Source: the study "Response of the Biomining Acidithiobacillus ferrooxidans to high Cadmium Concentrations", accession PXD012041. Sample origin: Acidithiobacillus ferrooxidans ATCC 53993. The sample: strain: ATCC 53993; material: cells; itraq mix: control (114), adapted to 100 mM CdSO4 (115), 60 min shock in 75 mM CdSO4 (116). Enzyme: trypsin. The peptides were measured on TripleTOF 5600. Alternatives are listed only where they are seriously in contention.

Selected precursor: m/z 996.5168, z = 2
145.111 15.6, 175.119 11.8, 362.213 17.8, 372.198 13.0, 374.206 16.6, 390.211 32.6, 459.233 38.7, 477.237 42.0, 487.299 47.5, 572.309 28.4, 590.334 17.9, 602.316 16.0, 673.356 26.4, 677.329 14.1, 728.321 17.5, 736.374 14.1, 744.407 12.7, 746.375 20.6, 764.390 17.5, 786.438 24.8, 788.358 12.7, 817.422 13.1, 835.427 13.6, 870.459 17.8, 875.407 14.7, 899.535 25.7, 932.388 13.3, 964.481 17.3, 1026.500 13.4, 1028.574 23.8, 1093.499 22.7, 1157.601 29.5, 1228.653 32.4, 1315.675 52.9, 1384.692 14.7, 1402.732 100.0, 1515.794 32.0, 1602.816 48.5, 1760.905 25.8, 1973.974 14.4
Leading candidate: [iTRAQ4plex]-SSASISSAEEIIADIAAGR
How sure: very strong, 99%
Not ruled out: none
Modified residues: an iTRAQ 4-plex tag on the N-terminus
Chemical formula: C80[13C]3H142N23[15N]O32
Monoisotopic mass: 1991.0293 Da
Precursor mass error: -5.1 ppm
Bonds covered: 14 of 18
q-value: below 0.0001
Protein's organism: Acidithiobacillus ferrooxidans
Neutral mass: 1991.019 Da
Order not fixed by the main ion series: S1-A3, I15-A17
Peak annotations: 175.119 [y1], 487.299 [y5], 602.316 [y6], 673.356 [y7], 786.438 [y8], 899.535 [y9], 1028.574 [y10], 1157.601 [y11], 1228.653 [y12], 1315.675 [y13], 1402.732 [y14], 1515.794 [y15], 1602.816 [y16], 390.211 [b3], 477.237 [b4], 590.334 [b5], 764.390 [b7], 835.427 [b8], 964.481 [b9], 1093.499 [b10], 1760.905 [b17], 1384.692 [y14-H2O], 372.198 [b3-H2O], 459.233 [b4-H2O], 572.309 [b5-H2O], 746.375 [b7-H2O], 817.422 [b8-H2O], 362.213 [a3], 145.111 [cleaved tag]